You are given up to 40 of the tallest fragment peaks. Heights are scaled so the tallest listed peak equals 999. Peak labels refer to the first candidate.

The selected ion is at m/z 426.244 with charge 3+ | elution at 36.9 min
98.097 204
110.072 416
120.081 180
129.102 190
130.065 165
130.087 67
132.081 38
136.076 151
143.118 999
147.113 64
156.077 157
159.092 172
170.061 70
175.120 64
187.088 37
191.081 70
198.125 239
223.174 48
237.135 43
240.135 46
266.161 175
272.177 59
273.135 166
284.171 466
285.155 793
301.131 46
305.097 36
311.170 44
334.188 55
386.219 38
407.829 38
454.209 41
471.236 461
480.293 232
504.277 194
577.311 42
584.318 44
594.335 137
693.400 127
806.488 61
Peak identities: 147.113 y1 +K, 284.171 y2 +H, 480.293 y4 +PV, 594.335 y5 +N, 693.400 y6 +V, 806.488 y7 +I, 285.155 b2 +[Carbamidomethyl]-IN, 471.236 b3 +W, 584.318 b4 +I, 129.102 y1-H2O, 130.087 y1-NH3, 266.161 y2-H2O, 577.311 y5-NH3, 454.209 b3-NH3, 143.118 a1, 237.135 internal VH, 273.135 internal NW-CO, 301.131 internal NW, 311.170 internal VNP, 334.188 internal PVH, 110.072 immonium H, 159.092 immonium W
Proposed sequence: [Carbamidomethyl]-INWIVNPVHK, medium
Observed mass: 1275.710 Da

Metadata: The sample comes from Sordaria macrospora. Digest: trypsin. Peptides were fragmented with HCD and the spectra were recorded on Q Exactive HF.